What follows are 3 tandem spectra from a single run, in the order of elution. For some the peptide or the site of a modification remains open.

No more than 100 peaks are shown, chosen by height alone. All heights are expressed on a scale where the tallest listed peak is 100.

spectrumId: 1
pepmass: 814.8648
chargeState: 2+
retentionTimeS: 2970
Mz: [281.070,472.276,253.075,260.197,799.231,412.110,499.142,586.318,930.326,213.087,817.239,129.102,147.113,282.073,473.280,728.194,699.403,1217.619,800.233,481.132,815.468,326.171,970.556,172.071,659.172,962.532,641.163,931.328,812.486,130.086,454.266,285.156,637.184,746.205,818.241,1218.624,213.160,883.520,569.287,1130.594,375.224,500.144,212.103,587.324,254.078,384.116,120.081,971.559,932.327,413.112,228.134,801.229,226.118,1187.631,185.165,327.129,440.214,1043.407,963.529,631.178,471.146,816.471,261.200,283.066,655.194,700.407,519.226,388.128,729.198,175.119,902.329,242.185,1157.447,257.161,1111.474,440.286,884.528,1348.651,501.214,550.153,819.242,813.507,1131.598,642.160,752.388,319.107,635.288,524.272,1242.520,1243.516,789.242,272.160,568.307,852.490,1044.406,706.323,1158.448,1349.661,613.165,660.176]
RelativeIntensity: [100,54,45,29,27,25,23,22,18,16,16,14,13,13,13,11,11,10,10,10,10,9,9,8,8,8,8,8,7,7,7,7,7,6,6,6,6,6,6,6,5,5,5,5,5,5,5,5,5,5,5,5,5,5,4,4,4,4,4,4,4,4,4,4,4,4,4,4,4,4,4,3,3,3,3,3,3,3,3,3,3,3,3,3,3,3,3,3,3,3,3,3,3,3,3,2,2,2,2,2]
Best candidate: C(pyrocam)HMSC(cam)SALLNPDLK
ID confidence: more likely than not, 75%
Labelled peaks: y1-H2O (129.10); y1-NH3 (130.09); y1 (147.11); int. NP (212.10); int. PD (213.09); int. LN (228.13); y2-H2O (242.19); a2 (253.08); a2+i (254.08); y2 (260.20); y2+i (261.20); int. SAL (272.16); b2 (281.07); b2+i (282.07); int. C(cam)SA (319.11); int. PDL (326.17); int. NPD (327.13); y3 (375.22); a3 (384.12); b3 (412.11); b3+i (413.11); int. LNPD (440.21); y4-H2O (454.27); a4 (471.15); y4 (472.28); y4+i (473.28); b4-H2O (481.13); b4 (499.14); b4+i (500.14); y5-H2O (568.31); y5-NH3 (569.29); y5 (586.32); y5+i (587.32); a5 (631.18); b5-H2O (641.16); b5 (659.17); b5+i (660.18); y6 (699.40); y6+i (700.41); b6-H2O (728.19); b6-H2O+i (729.20); b6 (746.21); a7 (789.24); b7-H2O (799.23); b7-H2O+i (800.23); y7 (812.49); b7 (817.24); b7+i (818.24); b7+2i (819.24); y8 (883.52); y8+i (884.53); a8 (902.33); b8 (930.33); b8+i (931.33); b8+2i (932.33); y9 (970.56); y9+i (971.56); b9 (1043.41); b9+i (1044.41); y10 (1130.59); y10+i (1131.60); b10 (1157.45); b10+i (1158.45); y11 (1217.62); y11+i (1218.62); y12 (1348.65); y12+i (1349.66)

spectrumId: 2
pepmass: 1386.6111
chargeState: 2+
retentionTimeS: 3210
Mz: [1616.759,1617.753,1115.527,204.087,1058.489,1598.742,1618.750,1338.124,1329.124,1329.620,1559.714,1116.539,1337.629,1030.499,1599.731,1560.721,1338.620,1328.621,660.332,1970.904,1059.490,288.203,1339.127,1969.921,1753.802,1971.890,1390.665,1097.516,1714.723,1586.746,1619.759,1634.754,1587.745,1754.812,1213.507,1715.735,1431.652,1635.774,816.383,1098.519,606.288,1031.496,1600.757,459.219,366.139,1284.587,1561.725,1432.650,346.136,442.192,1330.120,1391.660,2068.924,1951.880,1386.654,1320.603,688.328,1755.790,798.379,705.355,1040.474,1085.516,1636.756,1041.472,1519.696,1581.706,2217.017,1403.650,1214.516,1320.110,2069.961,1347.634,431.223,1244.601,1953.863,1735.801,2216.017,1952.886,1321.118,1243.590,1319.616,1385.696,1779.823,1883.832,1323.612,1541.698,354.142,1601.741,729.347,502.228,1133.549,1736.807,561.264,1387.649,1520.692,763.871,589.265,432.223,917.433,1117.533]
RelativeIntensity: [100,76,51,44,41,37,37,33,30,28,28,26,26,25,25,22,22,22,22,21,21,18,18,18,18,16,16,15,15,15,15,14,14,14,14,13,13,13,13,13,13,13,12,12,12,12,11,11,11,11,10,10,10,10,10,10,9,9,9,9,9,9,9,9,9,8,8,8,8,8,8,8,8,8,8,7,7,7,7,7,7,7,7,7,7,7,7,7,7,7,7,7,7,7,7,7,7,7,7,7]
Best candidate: SSGNIFVSEHPEFQPTTSS(ph)NEEIR
ID confidence: highly likely, 90%
Runners-up: SSGNIFVSEHPEFQPTTS(ph)SNEEIR (less likely, 5%)
Labelled peaks, assuming the first: y2 (288.20); b4 (346.14); int. SEH (354.14); a5 (431.22); int. GNIF (432.22); b5-NH3 (442.19); b5 (459.22); int. PEFQ (502.23); b6-NH3 (589.27); b6 (606.29); y5 (660.33); b7-NH3 (688.33); b7 (705.36); y6-H3PO4 (729.35); y7-H3PO4 (816.38); y8-H3PO4 (917.43); a10 (1030.50); a10+i (1031.50); b10-H2O (1040.47); b10-H2O+i (1041.47); b10 (1058.49); b10+i (1059.49); y10-H3PO4 (1115.53); y10-H3PO4+i (1116.54); y10-H3PO4+2i (1117.53); y10 (1213.51); y10+i (1214.52); y11-H3PO4 (1243.59); y11-H3PO4+i (1244.60); b12 (1284.59); p-H3PO4(2+) (1337.63); p-H3PO4(2+)+i (1338.12); p-H3PO4(2+)+2i (1338.62); p-H3PO4(2+)+3i (1339.13); y12-H3PO4 (1390.67); y12-H3PO4+i (1391.66); a13 (1403.65); b13 (1431.65); b13+i (1432.65); y13-H3PO4 (1519.70); y13-H3PO4+i (1520.69); b14-H2O (1541.70); b14 (1559.71); b14+i (1560.72); b14+2i (1561.73); y14-H3PO4 (1616.76); y14-H3PO4+i (1617.75); y14-H3PO4+2i (1618.75); y14-H3PO4+3i (1619.76); y14 (1714.72); y14+i (1715.74); y15-H3PO4 (1753.80); y15-H3PO4+i (1754.81); y19-H3PO4 (2216.02); y19-H3PO4+i (2217.02)

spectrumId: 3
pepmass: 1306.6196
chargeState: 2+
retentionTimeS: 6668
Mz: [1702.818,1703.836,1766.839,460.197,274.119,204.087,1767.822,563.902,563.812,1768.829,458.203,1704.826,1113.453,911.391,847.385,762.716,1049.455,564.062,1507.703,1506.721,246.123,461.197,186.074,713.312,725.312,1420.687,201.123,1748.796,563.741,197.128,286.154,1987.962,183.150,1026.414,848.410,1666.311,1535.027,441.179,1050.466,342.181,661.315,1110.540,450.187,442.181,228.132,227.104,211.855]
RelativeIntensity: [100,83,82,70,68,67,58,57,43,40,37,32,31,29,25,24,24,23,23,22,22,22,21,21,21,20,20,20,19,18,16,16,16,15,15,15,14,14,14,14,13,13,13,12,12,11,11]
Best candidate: SWWVGDIPVSGSLLSDWSQDTM(ox)K as its M+2 isotope
ID confidence: highly likely, 90%
Labelled peaks: a2 (246.12); b2 (274.12); int. WVGD (458.20); b3 (460.20); b3+i (461.20); y11-H2O(2+) (661.32); b6-H2O (713.31); y6 (725.31); y7 (911.39); y8 (1026.41); y9-CH4SO (1049.46); y9-CH4SO+i (1050.47); y9 (1113.45); y16-CH4SO (1702.82); y16-CH4SO+i (1703.84); y16-CH4SO+2i (1704.83); y16-H2O (1748.80); y16 (1766.84); y19-CH4SO (1987.96)

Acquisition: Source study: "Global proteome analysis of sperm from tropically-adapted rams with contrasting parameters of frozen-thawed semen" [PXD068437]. Species: Ovis aries. Washed sperm lysed in urea buffer, acetone-precipitated, reduced with DTT, alkylated with iodoacetamide, trypsin digested, C18 desalted; nano-UHPLC C18 with 170 min gradient, Q Exactive Plus, positive-mode DDA top-20 HCD, technical duplicates. Sample conditions: strain: hair sheep. Proteins were subjected to digestion with trypsin. For these measurements the instrument was Q Exactive Plus.